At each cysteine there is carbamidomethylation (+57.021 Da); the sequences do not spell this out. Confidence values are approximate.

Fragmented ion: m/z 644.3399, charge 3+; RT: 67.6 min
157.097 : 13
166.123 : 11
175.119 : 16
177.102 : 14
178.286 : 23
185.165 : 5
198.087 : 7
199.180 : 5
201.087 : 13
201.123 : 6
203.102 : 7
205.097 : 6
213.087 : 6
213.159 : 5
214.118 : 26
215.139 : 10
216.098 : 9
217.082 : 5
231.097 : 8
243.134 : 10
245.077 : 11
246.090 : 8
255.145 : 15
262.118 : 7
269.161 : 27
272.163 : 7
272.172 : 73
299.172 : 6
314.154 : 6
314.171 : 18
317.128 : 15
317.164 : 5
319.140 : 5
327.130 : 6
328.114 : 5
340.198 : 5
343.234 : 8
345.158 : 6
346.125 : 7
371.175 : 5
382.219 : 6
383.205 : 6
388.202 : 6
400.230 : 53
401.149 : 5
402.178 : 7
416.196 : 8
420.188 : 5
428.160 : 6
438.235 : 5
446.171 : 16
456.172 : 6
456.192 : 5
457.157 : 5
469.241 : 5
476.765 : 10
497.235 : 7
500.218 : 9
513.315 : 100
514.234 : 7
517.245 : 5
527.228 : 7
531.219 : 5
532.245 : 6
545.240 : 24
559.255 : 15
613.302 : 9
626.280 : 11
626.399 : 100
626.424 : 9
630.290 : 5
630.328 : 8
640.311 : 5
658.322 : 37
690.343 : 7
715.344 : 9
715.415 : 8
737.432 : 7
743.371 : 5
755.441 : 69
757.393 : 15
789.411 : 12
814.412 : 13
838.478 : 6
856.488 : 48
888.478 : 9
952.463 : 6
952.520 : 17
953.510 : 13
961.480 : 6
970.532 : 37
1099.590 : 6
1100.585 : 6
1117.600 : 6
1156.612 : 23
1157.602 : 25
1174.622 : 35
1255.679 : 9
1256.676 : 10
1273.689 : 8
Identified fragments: 175.119 y1 | 272.172 y2 | 400.230 y3 | 513.315 y4 | 626.399 y5 | 755.441 y6 | 856.488 y7 | 970.532 y8 | 1117.600 y9 | 1174.622 y10 | 1273.689 y11 | 157.097 b2 | 214.118 b3 | 345.158 b4 | 416.196 b5 | 545.240 b6 | 658.322 b7 | 757.393 b8 | 814.412 b9 | 961.480 b10 | 255.145 y2-NH3 | 382.219 y3-H2O | 383.205 y3-NH3 | 737.432 y6-H2O | 838.478 y7-H2O | 952.520 y8-H2O | 953.510 y8-NH3 | 476.765 y8-H2O^2 | 1099.590 y9-H2O | 1156.612 y10-H2O | 1157.602 y10-NH3 | 1255.679 y11-H2O | 527.228 b6-H2O | 640.311 b7-H2O | 317.164 a4 | 388.202 a5 | 517.245 a6 | 630.328 a7 | 177.102 internal GF-CO | 185.165 internal IV-CO | 198.087 internal NT-H2O | 201.087 internal AE | 203.102 internal TE-CO | 205.097 internal GF | 213.087 internal TE-H2O | 213.159 internal IV | 215.139 internal EI-CO | 216.098 internal NT | 231.097 internal TE | 243.134 internal EI | 246.090 internal GGM | 262.118 internal FN | 314.171 internal AEI | 317.128 internal GGMA | 319.140 internal GFN | 420.188 internal GFNT | 1100.585 y9-H2O 13C | 1256.676 y11-H2O 13C
Candidate: VGGMAEIVGFNTELLQPR
P(correct): 99%
Other candidates: none close
Mods: none
Chemical formula: C85H139N23O26S
Monoisotopic mass: 1929.9982 Da
Backbone bonds with an ion: 16 of 17
Protein match: D-amino acid dehydrogenase (dadA, P0A6J7)
Protein positions: 310-327
Organism: Escherichia coli
Neutral mass: 1929.998 Da

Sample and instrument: Sample: Escherichia coli. Anti-FLAG pulldown with TEV elution; sulfo-SDA crosslinking (50-1000 µM) with UV stimulation at 365 nm; LysC/trypsin digestion; Superdex peptide SEC fractionation; nanoLC on 50 cm EASY-Spray C18; Orbitrap Fusion Lumos DDA with HCD; xiSEARCH. The sample: run type: fraction series; strain: K12; material: affinity pull-down eluate from cell lysate; genotype: SPA-tagged nusG; treatment: anti-FLAG pull-down, bait NusG; extract: sulfo-SDA crosslinked tryptic peptides, peptide size exclusion fraction; fraction: SEC fraction 08. Cleaved with trypsin. Mass spectrometer used: Orbitrap Fusion Lumos.